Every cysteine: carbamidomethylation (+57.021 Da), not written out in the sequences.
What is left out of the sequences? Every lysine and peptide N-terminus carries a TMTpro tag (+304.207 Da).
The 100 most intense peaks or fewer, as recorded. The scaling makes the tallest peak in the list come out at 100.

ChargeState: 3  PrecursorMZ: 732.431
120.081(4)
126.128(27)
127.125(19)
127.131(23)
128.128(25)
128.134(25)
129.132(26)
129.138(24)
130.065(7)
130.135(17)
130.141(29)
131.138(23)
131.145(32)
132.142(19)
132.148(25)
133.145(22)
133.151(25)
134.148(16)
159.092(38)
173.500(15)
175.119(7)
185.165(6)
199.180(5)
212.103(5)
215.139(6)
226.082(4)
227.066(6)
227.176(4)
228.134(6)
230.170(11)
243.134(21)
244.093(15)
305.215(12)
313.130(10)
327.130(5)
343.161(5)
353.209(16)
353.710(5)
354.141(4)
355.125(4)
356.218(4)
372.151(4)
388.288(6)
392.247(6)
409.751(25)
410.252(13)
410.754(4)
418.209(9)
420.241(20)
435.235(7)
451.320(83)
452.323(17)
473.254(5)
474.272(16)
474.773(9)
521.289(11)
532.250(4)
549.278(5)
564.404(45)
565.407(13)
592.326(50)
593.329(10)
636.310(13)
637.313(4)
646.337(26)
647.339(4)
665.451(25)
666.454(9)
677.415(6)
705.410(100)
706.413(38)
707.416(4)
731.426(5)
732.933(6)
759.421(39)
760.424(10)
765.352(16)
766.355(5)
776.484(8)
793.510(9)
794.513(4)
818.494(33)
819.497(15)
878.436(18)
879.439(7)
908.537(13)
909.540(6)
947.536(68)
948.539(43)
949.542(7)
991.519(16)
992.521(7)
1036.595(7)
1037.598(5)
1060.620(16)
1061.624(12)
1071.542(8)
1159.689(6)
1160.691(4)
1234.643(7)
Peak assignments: y1 at 451.320 | y2 at 564.404 | y3 at 665.451 | y4 at 793.510 | y5 at 908.537 | y6 at 1036.595 | b1 at 392.247 | b2 at 521.289 | b3 at 592.326 | b4 at 705.410 | b5 at 818.494 | b6 at 947.536 | b7 at 1060.620 | b8 at 1159.689 | y4-NH3 at 776.484 | a4 at 677.415 | int LL-CO at 199.180 | int TL at 215.139 | int LL at 227.176 | int VQ at 228.134 | int LE at 243.134 | int QD at 244.093 | int VQD at 343.161 | int LLE at 356.218 | int QDQ at 372.151 | cleaved tag at 305.215 | reporter ion at 126.128 | reporter ion at 127.125 | reporter ion at 127.131 | reporter ion at 128.128 | reporter ion at 128.134 | reporter ion at 129.132 | reporter ion at 129.138 | reporter ion at 130.135 | reporter ion at 130.141 | reporter ion at 131.138 | reporter ion at 131.145 | reporter ion at 132.142 | reporter ion at 132.148 | reporter ion at 133.145 | reporter ion at 133.151 | reporter ion at 134.148 | y1 iso1 at 452.323 | y2 iso1 at 565.407 | b3 iso1 at 593.329 | y3 iso1 at 666.454 | b4 iso1 at 706.413 | b4 iso2 at 707.416 | y4 iso1 at 794.513 | b5 iso1 at 819.497 | y5 iso1 at 909.540 | b6 iso1 at 948.539 | b6 iso2 at 949.542 | y6 iso1 at 1037.598 | b7 iso1 at 1061.624 | b8 iso1 at 1160.691
Interpretation: SEALLELVQDQTLK - 99%
Mods: only the fixed ones; Formula: C85[13C]14H169N19[15N]4O31; Calculated monoisotopic mass: 2194.2706 Da; Share of listed intensity explained: 71%; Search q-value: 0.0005; Measured neutral mass: 2194.271 Da; Order taken from the database: none

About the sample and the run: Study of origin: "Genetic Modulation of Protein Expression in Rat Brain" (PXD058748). The sample was prepared from Rattus norvegicus. Conditions of this sample: material: whole brain. Protease used: trypsin. Fragment spectra were generated by HCD and measured on Orbitrap Fusion.